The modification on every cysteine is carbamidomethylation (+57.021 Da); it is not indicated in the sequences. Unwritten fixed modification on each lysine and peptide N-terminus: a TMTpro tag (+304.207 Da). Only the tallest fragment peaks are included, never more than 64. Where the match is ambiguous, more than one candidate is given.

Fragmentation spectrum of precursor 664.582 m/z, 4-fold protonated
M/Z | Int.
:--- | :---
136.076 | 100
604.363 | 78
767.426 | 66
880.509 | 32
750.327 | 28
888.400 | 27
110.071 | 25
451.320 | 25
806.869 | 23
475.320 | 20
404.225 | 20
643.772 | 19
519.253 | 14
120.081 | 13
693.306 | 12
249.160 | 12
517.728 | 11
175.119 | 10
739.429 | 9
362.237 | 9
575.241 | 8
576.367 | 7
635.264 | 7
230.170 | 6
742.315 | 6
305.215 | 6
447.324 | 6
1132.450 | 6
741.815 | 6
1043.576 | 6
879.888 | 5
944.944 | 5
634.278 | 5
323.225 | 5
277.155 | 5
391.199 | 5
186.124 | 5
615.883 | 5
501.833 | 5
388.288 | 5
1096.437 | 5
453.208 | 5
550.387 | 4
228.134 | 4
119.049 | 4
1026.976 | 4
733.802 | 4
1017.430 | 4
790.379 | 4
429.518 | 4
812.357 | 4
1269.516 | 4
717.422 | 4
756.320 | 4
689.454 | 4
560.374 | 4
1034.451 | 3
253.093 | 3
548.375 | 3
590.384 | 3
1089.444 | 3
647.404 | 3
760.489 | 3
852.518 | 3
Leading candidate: GLEYLYLNVHDEDRDDQTR, very strong
Modified residues: only the fixed ones | Matched intensity: 84% | Bond coverage: 17 of 18 | Species: Homo sapiens | Observed mass: 2654.299 Da | Residues whose order the peaks leave open: Q17-T18
Peak labels: 136.076 [imm(Y)], 604.363 [b3], 767.426 [b4], 880.509 [b5], 750.327 [y12²⁺], 888.400 [y14²⁺], 110.071 [imm(H)], 806.869 [y13²⁺], 475.320 [b2], 404.225 [y3], 643.772 [y10²⁺], 519.253 [y4], 693.306 [y11²⁺], 249.160 [YL-CO internal], 517.728 [y8²⁺], 175.119 [y1], 739.429 [a4], 362.237 [b1], 575.241 [y9²⁺], 576.367 [a3], 635.264 [y10-NH3²⁺], 742.315 [y12-NH3²⁺ M+1], 305.215 [intact tag], 447.324 [a2], 1132.450 [y9-NH3], 741.815 [y12-NH3²⁺], 1043.576 [b6], 879.888 [y14-NH3²⁺], 944.944 [y15²⁺], 634.278 [y5], 277.155 [YL internal], 391.199 [YLN internal], 453.208 [y7²⁺], 228.134 [LN internal], 1017.430 [y8-NH3], 790.379 [y6], 429.518 [y10³⁺], 1269.516 [y10-NH3], 1034.451 [y8], 253.093 [HD internal], 852.518 [a5]

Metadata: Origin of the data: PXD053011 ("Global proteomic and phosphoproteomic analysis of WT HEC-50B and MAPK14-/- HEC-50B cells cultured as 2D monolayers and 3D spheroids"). Sample species: Homo sapiens. Conditions of this sample: strain: HEC-50B; material: cells; time: 12 days culture; extract: phosphopeptides (Fe-NTA enrichment); mixed conditions: wild type and MAPK14 knockout, 2D monolayer and 3D spheroid; fraction: 4. Proteins were cut into peptides with trypsin. Acquired on Orbitrap Exploris 480 with HCD.